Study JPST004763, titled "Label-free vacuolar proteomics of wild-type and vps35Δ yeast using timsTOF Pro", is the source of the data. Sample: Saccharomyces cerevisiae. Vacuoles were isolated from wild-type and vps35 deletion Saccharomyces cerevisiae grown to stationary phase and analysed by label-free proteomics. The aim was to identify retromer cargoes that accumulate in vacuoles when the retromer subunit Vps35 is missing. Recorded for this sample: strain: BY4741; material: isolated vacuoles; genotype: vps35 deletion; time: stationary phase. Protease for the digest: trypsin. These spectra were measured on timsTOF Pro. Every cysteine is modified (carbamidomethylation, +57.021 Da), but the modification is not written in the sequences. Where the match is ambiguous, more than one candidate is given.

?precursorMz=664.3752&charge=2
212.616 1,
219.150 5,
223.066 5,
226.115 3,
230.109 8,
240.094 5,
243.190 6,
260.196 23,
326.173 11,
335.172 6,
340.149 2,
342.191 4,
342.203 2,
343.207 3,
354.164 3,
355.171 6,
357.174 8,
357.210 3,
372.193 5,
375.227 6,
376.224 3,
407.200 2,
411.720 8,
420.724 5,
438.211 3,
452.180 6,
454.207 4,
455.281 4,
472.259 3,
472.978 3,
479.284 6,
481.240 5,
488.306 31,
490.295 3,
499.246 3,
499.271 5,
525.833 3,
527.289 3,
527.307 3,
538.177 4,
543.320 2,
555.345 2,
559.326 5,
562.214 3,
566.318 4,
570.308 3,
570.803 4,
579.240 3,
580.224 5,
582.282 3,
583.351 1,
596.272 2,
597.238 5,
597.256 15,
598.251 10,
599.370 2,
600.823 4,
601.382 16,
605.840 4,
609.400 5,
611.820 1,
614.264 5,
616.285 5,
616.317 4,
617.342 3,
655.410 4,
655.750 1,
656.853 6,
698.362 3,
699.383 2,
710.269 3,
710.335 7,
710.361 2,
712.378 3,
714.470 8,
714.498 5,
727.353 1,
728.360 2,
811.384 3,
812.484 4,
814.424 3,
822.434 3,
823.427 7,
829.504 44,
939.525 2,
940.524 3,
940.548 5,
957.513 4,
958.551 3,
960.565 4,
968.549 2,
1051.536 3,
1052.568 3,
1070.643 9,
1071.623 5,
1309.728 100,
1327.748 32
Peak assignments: 230.109: a2; 240.094: b2-H2O; 260.196: y2; 342.203: int. DLI; 354.164: b3-NH3; 357.174: int. LQD; 357.210: y3-H2O; 375.227: y3; 479.284: y8^2; 481.240: b4-H2O; 488.306: y4; 499.246: b4; 527.307: y9-NH3^2; 596.272: b5-H2O; 597.256: b5-NH3; 601.382: y5; 710.335: b6-NH3; 714.470: y6; 727.353: b6; 812.484: y7-NH3; 822.434: b7-H2O; 823.427: b7-NH3; 829.504: y7; 940.524: y8-NH3; 1051.536: b9-NH3; 1070.643: y9; 1327.748: p
Proposed peptides:
- QELQDLILDLK: 99%
Modifications: none
Error: -2.7 ppm
Neutral mass: 1326.736 Da
Order not fixed by the main ion series: Q1-E2, L10-K11